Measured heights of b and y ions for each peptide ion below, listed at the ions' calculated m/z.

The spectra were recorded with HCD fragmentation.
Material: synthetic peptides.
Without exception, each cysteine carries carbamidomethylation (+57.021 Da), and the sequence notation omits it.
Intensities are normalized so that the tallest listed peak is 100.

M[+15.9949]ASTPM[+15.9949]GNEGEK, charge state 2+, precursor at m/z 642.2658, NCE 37
219.080 100 [b2];
877.372 70 [y8];
439.190 37 [y8++];
633.284 34 [y6];
1065.452 16 [y10];
333.177 16 [y3];
147.113 15 [y1];
978.420 11 [y9];
306.112 11 [b3];
462.219 6 [y4];
780.319 6 [y7];
576.262 3 [y5]

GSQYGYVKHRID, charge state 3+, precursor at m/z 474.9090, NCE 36
540.289 100 [y4];
668.384 74 [y5];
494.272 41 [y8++];
767.452 34 [y6];
575.804 30 [y9++];
403.230 22 [y3];
987.537 19 [y8];
145.061 15 [b2];
384.230 14 [y6++];
334.696 11 [y5++];
465.761 11 [y7++];
270.648 11 [y4++];
930.516 6 [y7];
1150.600 2 [y9];
273.119 1 [b3];
639.833 1 [y10++];
134.045 1 [y1];
436.183 1 [b4]

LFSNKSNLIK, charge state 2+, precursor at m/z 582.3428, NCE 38
147.113 100 [y1];
903.526 75 [y8];
574.356 58 [y5];
261.160 38 [b2];
791.405 36 [b7];
260.197 32 [y2];
904.489 24 [b8];
702.451 23 [y6];
452.267 12 [y8++];
816.494 11 [y7];
487.324 10 [y4];
525.801 10 [y9++];
408.751 9 [y7++];
590.330 9 [b5];
1050.594 9 [y9]

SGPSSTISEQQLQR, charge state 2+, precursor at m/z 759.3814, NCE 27
888.453 100 [y7];
687.355 64 [y12++];
1001.537 43 [y8];
1102.585 39 [y9];
1189.617 24 [y10];
801.421 21 [y6];
672.379 18 [y5];
303.178 13 [y2];
544.320 12 [y4];
175.119 11 [y1];
416.262 11 [y3];
329.146 10 [b4];
1276.649 9 [y11];
630.309 8 [b7];
715.865 7 [y13++];
242.114 6 [b3];
517.225 6 [b6];
416.178 5 [b5];
1215.585 3 [b12];
717.341 2 [b8];
974.443 2 [b10];
1343.644 2 [b13];
846.384 2 [b9];
145.061 1 [b2]

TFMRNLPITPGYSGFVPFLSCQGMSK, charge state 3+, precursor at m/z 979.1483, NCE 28
1154.533 100 [y10];
1074.576 50 [b9];
763.392 22 [b6];
973.529 22 [b8];
577.770 20 [y10++];
797.328 17 [y7];
910.412 16 [y8];
1253.602 11 [y11];
710.296 8 [y6];
147.113 7 [y1];
1228.651 7 [b11];
234.145 6 [y2];
1391.714 6 [b12];
1781.904 5 [b16];
627.305 5 [y11++];
1457.692 5 [y13];
1535.767 5 [b14];
537.792 5 [b9++];
1544.724 5 [y14];
1400.670 4 [y12];
430.726 4 [b7++];
860.445 3 [b7];
891.456 3 [b16++]

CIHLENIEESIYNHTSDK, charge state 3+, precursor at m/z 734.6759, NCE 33
864.385 100 [y7];
767.350 99 [b6];
880.435 70 [b7];
411.181 50 [b3];
1064.501 43 [y9];
701.321 39 [y6];
587.278 38 [y5];
1009.477 34 [b8];
653.308 32 [b5];
450.219 29 [y4];
1193.543 29 [y10];
524.265 24 [b4];
977.469 23 [y8];
384.179 22 [b6++];
147.113 22 [y1];
432.696 17 [y7++];
1225.552 17 [b10];
964.953 14 [y16++];
1322.586 13 [y11];
532.754 12 [y9++];
349.172 12 [y3];
489.238 11 [y8++];
1138.520 10 [b9];
440.721 10 [b7++];
262.140 9 [y2];
505.242 8 [b8++];
896.423 8 [y15++];
613.280 4 [b10++];
274.122 4 [b2];
597.275 4 [y10++];
569.763 4 [b9++];
327.157 3 [b5++];
1028.458 3 [b17++];
775.360 3 [y13++];
351.164 2 [y6++]

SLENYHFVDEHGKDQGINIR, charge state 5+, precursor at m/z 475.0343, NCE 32
402.246 100 [y3];
572.352 38 [y5];
588.964 33 [y15+++];
815.437 30 [y7];
569.310 30 [y10++];
500.780 29 [y9++];
814.413 23 [y14++];
201.123 22 [b2];
175.119 21 [y1];
691.345 21 [y12++];
515.330 20 [y4];
700.410 20 [y6];
379.876 15 [y10+++];
288.203 15 [y2];
422.890 15 [y11+++];
740.879 14 [y13++];
1000.553 12 [y9];
633.831 11 [y11++];
643.318 8 [y16+++];
543.278 8 [y14+++];
681.333 8 [y17+++];
724.347 8 [y18+++];
943.532 5 [y8];
461.232 5 [y12+++];
882.942 5 [y15++];
494.255 4 [y13+++];
472.270 4 [y8++];
372.669 3 [b6++]

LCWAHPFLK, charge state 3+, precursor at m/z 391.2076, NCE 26
504.318 100 [y4];
529.766 70 [y8++];
712.414 57 [y6];
449.750 31 [y7++];
147.113 29 [y1];
641.377 26 [y5];
252.663 24 [y4++];
260.197 21 [y2];
274.122 20 [b2];
407.265 17 [y3];
321.192 16 [y5++];
912.419 14 [b7];
356.711 9 [y6++];
898.493 8 [y7];
460.201 4 [b3];
531.238 4 [b4];
668.297 4 [b5];
456.713 3 [b7++];
334.652 1 [b5++];
383.179 1 [b6++]

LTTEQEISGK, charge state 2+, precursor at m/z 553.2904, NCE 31
891.442 100 [y8];
215.139 43 [b2];
291.166 30 [y3];
992.490 29 [y9];
661.352 29 [y6];
790.394 26 [y7];
147.113 22 [y1];
533.293 21 [y5];
446.225 16 [y8++];
204.134 13 [y2];
496.748 10 [y9++];
404.250 9 [y4];
702.330 6 [b6];
445.229 6 [b4];
331.179 4 [y6++]

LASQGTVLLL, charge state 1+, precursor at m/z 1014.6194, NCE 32
657.357 100 [b7];
770.441 64 [b8];
558.288 49 [b6];
185.128 47 [b2];
400.219 31 [b4];
272.160 30 [b3];
457.241 26 [b5];
245.186 21 [y2];
883.525 12 [b9]

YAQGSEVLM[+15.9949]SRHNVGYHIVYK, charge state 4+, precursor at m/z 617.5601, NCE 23
702.358 100 [y18+++];
745.044 93 [y19+++];
235.108 42 [b2];
768.723 41 [y20+++];
611.326 37 [y15+++];
683.351 25 [y17+++];
363.166 15 [b3];
654.340 8 [y16+++];
147.113 6 [y1];
810.409 6 [y13++];
879.472 6 [y7];
866.951 5 [y14++];
310.176 4 [y2];
578.303 4 [y14+++];
497.233 3 [b13+++];
736.891 3 [y12++]

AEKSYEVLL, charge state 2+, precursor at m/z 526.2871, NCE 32
807.388 100 [b7];
708.320 70 [b6];
132.102 67 [y1];
245.186 60 [y2];
920.472 15 [b8];
354.664 9 [b6++];
416.214 8 [b4];
201.087 8 [b2];
579.277 8 [b5];
329.182 8 [b3];
851.487 5 [y7];
404.198 2 [b7++];
344.254 1 [y3];
290.142 1 [b5++]